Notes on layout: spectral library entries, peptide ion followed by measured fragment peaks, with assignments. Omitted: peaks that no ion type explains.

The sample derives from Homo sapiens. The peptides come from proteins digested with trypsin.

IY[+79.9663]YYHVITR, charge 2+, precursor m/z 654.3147
357.118 19 b2
394.723 87 y6++
488.317 77 y4
520.183 61 b3
608.354 11 y5-NH3
625.376 50 y5
683.247 32 b4
788.449 29 y6
951.518 26 y7
1177.520 51 y8-NH3
1194.541 85 y8
1307.617 999 p
Confidence in the match: high

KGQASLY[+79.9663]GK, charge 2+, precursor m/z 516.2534
297.158 337 b3-NH3
314.183 139 b3
368.189 164 b4-NH3
414.144 173 int(LY[+79.9663]G)
447.160 305 y3
501.173 146 int(SLY[+79.9663]G)
507.246 503 p-H2O++
507.735 999 p-NH3++
560.242 303 y4
568.315 168 b6-NH3
647.280 729 y5
718.315 166 y6
810.351 147 b7-H2O
828.364 193 b7
846.377 341 y7
867.374 155 b8-H2O
868.352 166 b8-NH3
885.382 615 b8
903.395 868 y8
Confidence in the match: high